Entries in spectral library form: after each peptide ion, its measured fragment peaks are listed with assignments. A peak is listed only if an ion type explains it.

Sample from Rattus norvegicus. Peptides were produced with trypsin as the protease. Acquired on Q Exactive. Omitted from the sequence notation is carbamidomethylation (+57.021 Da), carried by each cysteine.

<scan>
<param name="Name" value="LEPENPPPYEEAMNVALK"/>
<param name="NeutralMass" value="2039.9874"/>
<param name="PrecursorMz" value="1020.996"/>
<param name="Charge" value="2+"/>
<mz>129.102 130.086 136.075 147.113 199.108 215.138 227.102 243.131 244.091 260.198 331.236 341.147 566.240 583.275 632.813 681.346 729.873 746.427 875.455 1004.506 1167.558 1264.622 1361.684 1458.731 1572.766</mz>
<h>0.16 0.07 0.06 0.16 0.18 0.11 0.52 0.10 0.07 0.11 0.11 1.00 0.09 0.08 0.08 0.26 0.45 0.08 0.07 0.06 0.05 0.25 0.52 0.61 0.06</h>
<ion>"y1-H2O" "y1-NH3" "Y immonium" "y1" "internal-EP-CO" "a2" "internal-EP" "b2" "internal-EN" "y2" "y3" "internal-PEN" "b5-NH3" "b5" "y11++" "y12++" "y13++" "y7" "y8" "y9" "y10" "y11" "y12" "y13" "y14"</ion>
</scan>
Estimated confidence: near certain, 99%

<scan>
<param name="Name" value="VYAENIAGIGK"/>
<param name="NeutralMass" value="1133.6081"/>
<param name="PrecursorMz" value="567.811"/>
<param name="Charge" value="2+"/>
<mz>129.103 130.087 136.075 147.113 201.087 204.135 235.110 235.145 263.138 315.130 317.217 334.179 356.192 374.240 428.214 445.276 558.366 577.271 672.413 801.451 872.493 1035.538</mz>
<h>0.15 0.05 1.00 0.09 0.06 0.20 0.07 0.74 0.30 0.10 0.05 0.04 0.04 0.22 0.04 0.25 0.08 0.04 0.14 0.16 0.44 0.10</h>
<ion>"y1-H2O" "y1-NH3" "Y immonium" "y1" "internal-AE" "y2" "internal-YA" "a2" "b2" "internal-AEN" "y3" "b3" "internal-NIAG" "y4" "internal-AENI" "y5" "y6" "b5" "y7" "y8" "y9" "y10"</ion>
</scan>
Estimated confidence: near certain, 99%

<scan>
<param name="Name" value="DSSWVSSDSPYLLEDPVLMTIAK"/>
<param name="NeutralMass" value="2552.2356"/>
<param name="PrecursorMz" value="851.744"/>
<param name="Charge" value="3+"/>
<mz>129.103 136.075 147.113 159.091 169.134 175.072 197.129 203.065 215.139 218.149 233.129 243.133 261.124 272.086 274.119 290.098 310.211 312.153 331.230 358.161 374.206 432.286 441.256 458.168 476.174 563.321 575.249 676.410 872.517 987.568 1116.593 1229.694</mz>
<h>0.14 0.28 0.21 1.00 0.18 0.11 0.19 0.12 0.11 0.15 0.19 0.13 0.20 0.27 0.19 0.14 0.12 0.12 0.09 0.12 0.15 0.25 0.10 0.26 0.15 0.20 0.20 0.30 0.61 0.33 0.36 0.29</h>
<ion>"y1-H2O" "Y immonium" "y1" "W immonium" "internal-PV-CO" "a2" "internal-PV" "b2" "internal-TI" "y2" "internal-PY-CO" "internal-LE" "internal-PY" "b3-H2O" "internal-SW" "b3" "internal-PVL" "internal-DPV" "y3" "internal-LED" "internal-PYL" "y4" "internal-PVLM" "b4-H2O" "b4" "y5" "b5" "y6" "y8" "y9" "y10" "y11"</ion>
</scan>
Estimated confidence: very likely, 90%

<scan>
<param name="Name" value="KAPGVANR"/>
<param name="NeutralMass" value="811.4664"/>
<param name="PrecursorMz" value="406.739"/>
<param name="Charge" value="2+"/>
<mz>127.087 155.081 175.118 182.129 183.112 200.138 254.149 307.176 342.688 360.197 459.270 516.291 596.319 613.337 684.379</mz>
<h>0.04 0.11 0.14 0.07 0.05 0.09 0.06 0.32 0.04 0.10 0.08 0.44 0.06 1.00 0.29</h>
<ion>"internal-PG-CO" "internal-PG" "y1" "b2-H2O" "b2-NH3" "b2" "b6-NH3++" "y6++" "y7++" "y3" "y4" "y5" "y6-NH3" "y6" "y7"</ion>
</scan>
Estimated confidence: near certain, 99%

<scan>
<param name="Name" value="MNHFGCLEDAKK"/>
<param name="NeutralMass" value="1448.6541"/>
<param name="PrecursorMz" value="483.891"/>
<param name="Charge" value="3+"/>
<mz>120.080 129.102 130.086 133.042 147.113 275.208 346.244 383.145 461.277 572.298 587.239 590.315 747.275</mz>
<h>0.10 1.00 0.14 0.05 0.23 0.07 0.07 0.04 0.08 0.05 0.04 0.10 0.07</h>
<ion>"F immonium" "y1-H2O" "y1-NH3" "C(cam) immonium" "y1" "y2" "y3" "b3" "y4" "y5-H2O" "b5" "y5" "b6"</ion>
</scan>
Estimated confidence: near certain, 99%